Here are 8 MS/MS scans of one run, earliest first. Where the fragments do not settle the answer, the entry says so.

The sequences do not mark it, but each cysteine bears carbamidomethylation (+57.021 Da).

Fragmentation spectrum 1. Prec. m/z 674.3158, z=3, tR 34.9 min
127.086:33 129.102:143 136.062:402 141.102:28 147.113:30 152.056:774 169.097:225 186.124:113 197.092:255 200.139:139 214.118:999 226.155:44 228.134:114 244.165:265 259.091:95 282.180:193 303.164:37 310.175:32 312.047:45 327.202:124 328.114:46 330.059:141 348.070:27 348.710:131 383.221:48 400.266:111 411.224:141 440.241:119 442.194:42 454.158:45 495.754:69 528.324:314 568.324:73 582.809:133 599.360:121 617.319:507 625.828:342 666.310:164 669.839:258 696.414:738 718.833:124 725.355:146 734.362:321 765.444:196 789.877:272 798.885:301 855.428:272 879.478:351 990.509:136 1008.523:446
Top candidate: VNLEESSGVENS(ph)PAGARPK
Reliability: 99%
Lower-ranked matches: -
Share of listed intensity explained: 64% | Bonds covered: 9 of 18
Fragment matches:
  129.10 y_1-H2O
  141.10 internal PA-CO
  147.11 y_1
  169.10 internal PA
  186.12 a_2
  197.09 b_2-NH3
  200.14 internal NL-CO
  214.12 b_2
  226.16 y_2-H2O
  228.13 internal NL
  244.17 y_2
  259.09 internal EE
  310.18 b_3-NH3
  327.20 b_3
  348.71 y_7²⁺
  383.22 y_8-H3PO4²⁺
  400.27 y_3
  440.24 y_9-H3PO4²⁺
  528.32 y_5
  582.81 y_12-H3PO4²⁺
  599.36 y_6
  666.31 y_13-H2O²⁺
  669.84 y_14-H3PO4²⁺
  696.41 y_7
  718.83 y_14²⁺
  734.36 y_15-H3PO4²⁺
  798.89 y_16-H3PO4²⁺
  855.43 y_17-H3PO4²⁺
  879.48 y_9-H3PO4
  1008.52 y_10-H3PO4

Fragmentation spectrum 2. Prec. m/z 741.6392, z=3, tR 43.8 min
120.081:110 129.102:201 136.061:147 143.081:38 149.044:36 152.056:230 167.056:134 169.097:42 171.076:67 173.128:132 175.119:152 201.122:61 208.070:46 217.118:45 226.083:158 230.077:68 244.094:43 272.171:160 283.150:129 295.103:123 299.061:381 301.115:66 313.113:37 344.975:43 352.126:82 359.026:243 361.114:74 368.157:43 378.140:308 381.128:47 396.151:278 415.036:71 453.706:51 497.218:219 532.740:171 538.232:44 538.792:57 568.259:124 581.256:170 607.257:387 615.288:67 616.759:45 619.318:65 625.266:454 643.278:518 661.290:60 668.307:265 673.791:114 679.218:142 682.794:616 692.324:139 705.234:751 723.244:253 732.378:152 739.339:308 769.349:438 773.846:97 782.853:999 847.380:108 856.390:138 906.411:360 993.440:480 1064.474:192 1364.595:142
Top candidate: ENS(ph)TFSINDAASHTSTMSSR
Reliability: 75%
Lower-ranked matches: ENST(ph)FSINDAASHTSTMSSR (25%)
Fragment matches (best match):
  120.08 immonium F
  143.08 internal AA
  173.13 internal SI-CO
  175.12 y_1
  201.12 internal SI
  226.08 b_2-H2O
  230.08 internal ND
  244.09 b_2
  301.12 internal NDA
  313.11 b_3-H3PO4
  453.71 y_8²⁺
  497.22 y_9²⁺
  532.74 y_10²⁺
  568.26 y_11²⁺
  616.76 y_12-H2O²⁺
  668.31 y_6
  673.79 y_13-H2O²⁺
  682.79 y_13²⁺
  739.34 y_14²⁺
  769.35 y_7
  773.85 y_15-H2O²⁺
  782.85 y_15²⁺
  847.38 y_16-H2O²⁺
  856.39 y_16²⁺
  906.41 y_8
  993.44 y_9
  1064.47 y_10
  1364.60 y_13

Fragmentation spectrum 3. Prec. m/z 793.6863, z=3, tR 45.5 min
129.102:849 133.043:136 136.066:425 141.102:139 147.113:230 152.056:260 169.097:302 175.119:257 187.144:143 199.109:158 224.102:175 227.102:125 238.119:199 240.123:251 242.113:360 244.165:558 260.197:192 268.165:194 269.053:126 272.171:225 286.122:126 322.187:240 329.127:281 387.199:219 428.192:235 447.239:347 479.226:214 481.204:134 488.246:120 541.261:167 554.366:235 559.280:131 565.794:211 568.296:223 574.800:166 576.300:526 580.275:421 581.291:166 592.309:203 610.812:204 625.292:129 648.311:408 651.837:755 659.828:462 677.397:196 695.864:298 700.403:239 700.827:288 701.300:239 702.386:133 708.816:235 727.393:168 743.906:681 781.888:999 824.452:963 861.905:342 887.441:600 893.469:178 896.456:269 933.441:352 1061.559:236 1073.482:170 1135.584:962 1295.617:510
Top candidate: S(ph)TSSTLCPAVCPAAGHTLTPDR
Reliability: 40%
Lower-ranked matches: ST(ph)SSTLCPAVCPAAGHTLTPDR (20%); STSS(ph)TLCPAVCPAAGHTLTPDR (10%); STS(ph)STLCPAVCPAAGHTLTPDR (10%)
Fragment matches (best match):
  133.04 immonium C(cam)
  175.12 y_1
  268.17 internal PAV
  269.05 b_2
  329.13 internal CPA
  387.20 y_3
  488.25 y_4
  568.30 y_11²⁺
  648.31 y_12²⁺
  781.89 y_15²⁺
  861.91 y_16²⁺
  896.46 y_8
  1135.58 y_11
  1295.62 y_12

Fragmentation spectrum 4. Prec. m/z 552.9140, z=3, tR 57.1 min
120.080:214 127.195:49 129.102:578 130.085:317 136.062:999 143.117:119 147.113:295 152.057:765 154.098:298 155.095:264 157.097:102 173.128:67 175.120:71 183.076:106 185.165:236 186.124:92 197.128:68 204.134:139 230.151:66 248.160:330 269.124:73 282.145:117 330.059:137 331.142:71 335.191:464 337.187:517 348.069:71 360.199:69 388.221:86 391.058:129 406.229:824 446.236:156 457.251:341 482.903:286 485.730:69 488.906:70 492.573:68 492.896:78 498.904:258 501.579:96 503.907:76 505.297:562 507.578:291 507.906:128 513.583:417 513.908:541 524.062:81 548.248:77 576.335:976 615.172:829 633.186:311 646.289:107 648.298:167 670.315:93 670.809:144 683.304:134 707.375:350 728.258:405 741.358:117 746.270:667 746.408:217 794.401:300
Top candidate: KTGS(ph)Y(ph)GALAEITASK
Reliability: 65%
Lower-ranked matches: KT(ph)GS(ph)YGALAEITASK (10%); KT(ph)GSY(ph)GALAEITASK (10%)
Fragment matches (best match):
  129.10 y_1-H2O
  130.09 y_1-NH3
  147.11 y_1
  230.15 b_2
  360.20 y_7²⁺
  388.22 y_4-H2O
  406.23 y_4

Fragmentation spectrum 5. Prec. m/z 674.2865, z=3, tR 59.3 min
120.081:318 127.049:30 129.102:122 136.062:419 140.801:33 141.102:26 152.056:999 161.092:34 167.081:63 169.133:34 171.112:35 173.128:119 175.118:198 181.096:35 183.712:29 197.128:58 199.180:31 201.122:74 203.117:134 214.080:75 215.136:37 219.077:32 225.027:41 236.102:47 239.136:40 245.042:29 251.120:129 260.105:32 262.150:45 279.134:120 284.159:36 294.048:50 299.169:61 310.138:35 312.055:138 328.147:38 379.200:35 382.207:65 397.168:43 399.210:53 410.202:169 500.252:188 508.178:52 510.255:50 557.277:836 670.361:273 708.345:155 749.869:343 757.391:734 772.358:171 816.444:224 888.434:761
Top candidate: S(ph)GSLT(ph)PTESIMSLGTHSR
Reliability: 85%
Lower-ranked matches: SGS(ph)LT(ph)PTESIMSLGTHSR (10%)
Share of listed intensity explained: 55% | Bonds covered: 11 of 17
Fragment matches (best match):
  127.05 b_2-H3PO4
  171.11 internal LG
  173.13 internal SL-CO
  175.12 y_1
  201.12 internal SL
  214.08 b_3-H3PO4
  219.08 internal MS
  225.03 b_2
  262.15 y_2
  294.05 b_3-H2O
  310.14 internal PTE-H2O
  312.06 b_3
  328.15 internal PTE
  379.20 y_7²⁺
  399.21 y_3
  500.25 y_4
  508.18 b_5-H3PO4
  557.28 y_5
  670.36 y_6
  708.35 y_13²⁺
  749.87 y_14-H3PO4²⁺
  757.39 y_7
  888.43 y_8

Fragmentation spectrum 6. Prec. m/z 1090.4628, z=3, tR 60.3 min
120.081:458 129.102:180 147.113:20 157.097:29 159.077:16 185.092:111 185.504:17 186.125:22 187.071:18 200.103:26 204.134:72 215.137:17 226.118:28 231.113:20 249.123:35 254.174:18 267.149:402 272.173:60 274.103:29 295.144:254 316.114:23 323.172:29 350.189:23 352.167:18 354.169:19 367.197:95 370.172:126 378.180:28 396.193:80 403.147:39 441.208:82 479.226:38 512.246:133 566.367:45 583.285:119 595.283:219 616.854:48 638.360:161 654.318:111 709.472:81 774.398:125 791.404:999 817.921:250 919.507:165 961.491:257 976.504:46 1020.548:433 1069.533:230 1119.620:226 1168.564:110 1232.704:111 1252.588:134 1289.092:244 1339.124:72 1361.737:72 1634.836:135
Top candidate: FFTTGS(ph)DS(ph)ESESSLSGEELVTKPVGGNYGK
Reliability: 65%
Lower-ranked matches: FFTT(ph)GSDS(ph)ESESSLSGEELVTKPVGGNYGK (20%)
Fragment matches (best match):
  120.08 immonium F
  129.10 y_1-H2O
  147.11 y_1
  157.10 internal VG
  159.08 internal TG
  186.13 y_2-H2O
  187.07 internal GE
  204.13 y_2
  231.11 internal FT-H2O
  249.12 internal FT
  267.15 a_2
  274.10 internal SGE
  295.14 b_2
  316.11 internal GEE
  367.20 y_3
  378.18 b_3-H2O
  396.19 b_3
  403.15 internal SGEE
  479.23 b_4-H2O
  595.28 y_6
  616.85 y_12²⁺
  791.40 y_8
  817.92 y_16²⁺
  919.51 y_9
  961.49 y_19²⁺
  1020.55 y_10
  1069.53 y_21²⁺
  1119.62 y_11
  1168.56 y_23-H3PO4²⁺
  1232.70 y_12
  1361.74 y_13
  1634.84 y_16

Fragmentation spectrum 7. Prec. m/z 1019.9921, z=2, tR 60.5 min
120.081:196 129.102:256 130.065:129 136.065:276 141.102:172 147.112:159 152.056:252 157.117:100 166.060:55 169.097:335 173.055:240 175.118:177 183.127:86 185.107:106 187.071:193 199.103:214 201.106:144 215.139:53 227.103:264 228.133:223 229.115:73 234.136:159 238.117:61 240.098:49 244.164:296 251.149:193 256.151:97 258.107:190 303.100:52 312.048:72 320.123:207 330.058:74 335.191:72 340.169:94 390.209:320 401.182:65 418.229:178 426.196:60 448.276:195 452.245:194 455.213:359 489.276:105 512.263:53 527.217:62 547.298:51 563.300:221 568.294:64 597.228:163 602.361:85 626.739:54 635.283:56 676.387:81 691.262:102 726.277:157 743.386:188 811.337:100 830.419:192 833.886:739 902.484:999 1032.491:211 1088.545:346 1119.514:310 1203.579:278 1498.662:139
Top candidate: NLSELQDTS(ph)LQQLVSQR
Reliability: 40%
Lower-ranked matches: NLSELQDT(ph)SLQQLVSQR (35%); NLS(ph)ELQDTSLQQLVSQR (10%)
Fragment matches (best match):
  175.12 y_1
  228.13 b_2
  390.21 y_3
  426.20 b_4-H2O
  489.28 y_4
  602.36 y_5

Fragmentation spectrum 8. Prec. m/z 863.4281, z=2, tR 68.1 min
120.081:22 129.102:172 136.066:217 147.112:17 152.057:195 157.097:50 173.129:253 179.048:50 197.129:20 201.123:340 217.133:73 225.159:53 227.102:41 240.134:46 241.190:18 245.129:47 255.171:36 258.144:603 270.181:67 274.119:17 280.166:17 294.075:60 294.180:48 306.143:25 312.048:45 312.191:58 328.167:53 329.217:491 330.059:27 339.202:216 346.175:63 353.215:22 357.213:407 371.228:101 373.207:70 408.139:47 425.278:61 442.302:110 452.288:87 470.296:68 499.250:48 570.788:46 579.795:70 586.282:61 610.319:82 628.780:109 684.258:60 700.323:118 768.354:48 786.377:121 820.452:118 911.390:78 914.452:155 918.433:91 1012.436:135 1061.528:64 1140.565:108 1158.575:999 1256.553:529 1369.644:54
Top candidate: SLGVLPFTLNSGS(ph)PEK
Reliability: 95%
Lower-ranked matches: SLGVLPFTLNS(ph)GSPEK (5%)
Share of listed intensity explained: 77% | Bonds covered: 9 of 15
Fragment matches (best match):
  120.08 immonium F
  129.10 y_1-H2O
  147.11 y_1
  157.10 internal GV
  173.13 a_2
  201.12 b_2
  217.13 internal PF-CO
  227.10 internal PE
  240.13 b_3-H2O
  245.13 internal PF
  258.14 b_3
  270.18 internal LGV
  328.17 internal PFT-H2O
  329.22 a_4
  339.20 b_4-H2O
  346.18 internal PFT
  357.21 b_4
  373.21 y_3
  442.30 a_5
  452.29 b_5-H2O
  470.30 b_5
  499.25 y_5-H3PO4
  579.80 y_11-H3PO4²⁺
  586.28 y_6-H3PO4
  628.78 y_11²⁺
  684.26 y_6
  700.32 y_7-H3PO4
  911.39 y_8
  914.45 y_9-H3PO4
  1012.44 y_9
  1061.53 y_10-H3PO4
  1158.58 y_11-H3PO4
  1256.55 y_11
  1369.64 y_12

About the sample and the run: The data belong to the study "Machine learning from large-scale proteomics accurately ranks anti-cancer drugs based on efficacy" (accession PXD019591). Sample origin: Homo sapiens. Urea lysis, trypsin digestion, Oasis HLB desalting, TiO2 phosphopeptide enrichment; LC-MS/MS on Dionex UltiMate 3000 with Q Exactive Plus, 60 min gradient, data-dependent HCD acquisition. Experimental condition: material: cancer cell line. Proteins were subjected to digestion with trypsin. Spectra were acquired on Q Exactive Plus.